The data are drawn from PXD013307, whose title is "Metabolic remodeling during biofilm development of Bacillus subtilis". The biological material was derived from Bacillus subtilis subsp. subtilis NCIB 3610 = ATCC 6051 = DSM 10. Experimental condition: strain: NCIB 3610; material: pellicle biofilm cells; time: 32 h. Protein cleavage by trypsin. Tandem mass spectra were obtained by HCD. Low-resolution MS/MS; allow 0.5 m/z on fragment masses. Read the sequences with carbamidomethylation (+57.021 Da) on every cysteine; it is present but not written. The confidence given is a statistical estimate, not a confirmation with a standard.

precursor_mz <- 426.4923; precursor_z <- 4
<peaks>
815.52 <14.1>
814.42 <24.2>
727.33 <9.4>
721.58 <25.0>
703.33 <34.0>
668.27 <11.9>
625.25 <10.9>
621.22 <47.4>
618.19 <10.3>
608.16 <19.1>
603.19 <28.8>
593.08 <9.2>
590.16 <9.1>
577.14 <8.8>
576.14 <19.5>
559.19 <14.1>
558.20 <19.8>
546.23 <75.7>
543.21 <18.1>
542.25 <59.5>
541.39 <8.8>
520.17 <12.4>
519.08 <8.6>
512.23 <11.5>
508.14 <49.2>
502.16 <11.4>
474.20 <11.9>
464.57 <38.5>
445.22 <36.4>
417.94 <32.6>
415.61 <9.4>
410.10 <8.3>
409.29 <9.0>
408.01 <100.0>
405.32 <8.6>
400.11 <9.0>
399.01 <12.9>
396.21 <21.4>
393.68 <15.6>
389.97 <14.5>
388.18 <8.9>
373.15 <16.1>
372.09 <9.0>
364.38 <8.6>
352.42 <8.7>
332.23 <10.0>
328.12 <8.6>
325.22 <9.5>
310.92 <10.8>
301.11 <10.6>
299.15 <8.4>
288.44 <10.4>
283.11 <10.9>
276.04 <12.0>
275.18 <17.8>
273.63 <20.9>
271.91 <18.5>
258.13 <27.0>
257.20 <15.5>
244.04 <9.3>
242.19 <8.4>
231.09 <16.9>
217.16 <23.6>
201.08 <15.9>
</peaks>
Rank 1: QFNEGLSLSGKPLGKK
ID confidence: near certain
Calculated monoisotopic mass: 1701.9414 Da
Error: -0.7 ppm
From protein: Bifunctional homocysteine S-methyltransferase/5,10-methylenetetrahydrofolate reductase (yitJ, O06745)
Species: Bacillus subtilis
Stretches of unproven order: Q1-E4, L6-S7, G10-K11
Peak assignments:
<peaks>
815.52 <14.1> (y8 isotope)
814.42 <24.2> (y8)
727.33 <9.4> (y7)
721.58 <25.0> (?)
703.33 <34.0> (?)
668.27 <11.9> (?)
625.25 <10.9> (?)
621.22 <47.4> (?)
618.19 <10.3> (?)
608.16 <19.1> (?)
603.19 <28.8> (?)
593.08 <9.2> (y12(2+))
590.16 <9.1> (?)
577.14 <8.8> (b5 isotope)
576.14 <19.5> (b5)
559.19 <14.1> (?)
558.20 <19.8> (?)
546.23 <75.7> (?)
543.21 <18.1> (y5 isotope)
542.25 <59.5> (y5)
541.39 <8.8> (?)
520.17 <12.4> (?)
519.08 <8.6> (b4)
512.23 <11.5> (?)
508.14 <49.2> (y10(2+) or b10-H2O(2+))
502.16 <11.4> (b4-NH3)
474.20 <11.9> (?)
464.57 <38.5> (y9(2+))
445.22 <36.4> (y4)
417.94 <32.6> (?)
415.61 <9.4> (?)
410.10 <8.3> (?)
409.29 <9.0> (?)
408.01 <100.0> (y8(2+))
405.32 <8.6> (?)
400.11 <9.0> (?)
399.01 <12.9> (?)
396.21 <21.4> (?)
393.68 <15.6> (?)
389.97 <14.5> (?)
388.18 <8.9> (?)
373.15 <16.1> (?)
372.09 <9.0> (b3-H2O)
364.38 <8.6> (?)
352.42 <8.7> (?)
332.23 <10.0> (y3)
328.12 <8.6> (?)
325.22 <9.5> (?)
310.92 <10.8> (?)
301.11 <10.6> (?)
299.15 <8.4> (?)
288.44 <10.4> (?)
283.11 <10.9> (?)
276.04 <12.0> (?)
275.18 <17.8> (y2)
273.63 <20.9> (?)
271.91 <18.5> (?)
258.13 <27.0> (y2-NH3 or b2-H2O)
257.20 <15.5> (?)
244.04 <9.3> (?)
242.19 <8.4> (?)
231.09 <16.9> (?)
217.16 <23.6> (?)
201.08 <15.9> (?)
</peaks>